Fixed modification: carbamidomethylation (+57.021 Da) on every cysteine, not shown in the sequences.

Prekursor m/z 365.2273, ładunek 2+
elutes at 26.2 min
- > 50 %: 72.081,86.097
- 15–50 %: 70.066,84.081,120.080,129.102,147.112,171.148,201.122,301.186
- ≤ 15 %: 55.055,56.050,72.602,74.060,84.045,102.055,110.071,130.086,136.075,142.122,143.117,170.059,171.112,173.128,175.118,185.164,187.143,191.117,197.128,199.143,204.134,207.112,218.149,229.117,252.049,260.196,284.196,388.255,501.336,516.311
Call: VELGLAK
Match probability: 0.95
Theoretical neutral mass: 728.4432 Da
Precursor error: -4.4 ppm
Matched intensity: 64%
Backbone bonds with an ion: 4 of 6
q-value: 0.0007
From protein: SsrA-binding protein (smpB, A0A0K2G668)
Species: Nitrospira moscoviensis
Measured neutral mass: 728.440 Da
Residues the ladder does not order: V1-E2, G4-L5
Fragment ions:
72.081	imm. V
84.045	imm. E-H2O
84.081	imm. K-NH3
86.097	imm. L/I
102.055	imm. E
129.102	y1-H2O
130.086	y1-NH3
143.117	int. LG-CO
147.112	y1
171.112	int. LG
201.122	a2
218.149	y2
229.117	b2
284.196	int. LGL
388.255	y4
501.336	y5

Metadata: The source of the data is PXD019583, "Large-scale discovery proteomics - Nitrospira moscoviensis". The specimen is from Nitrospira moscoviensis. Cleavage enzyme: trypsin. Data acquired on Q Exactive.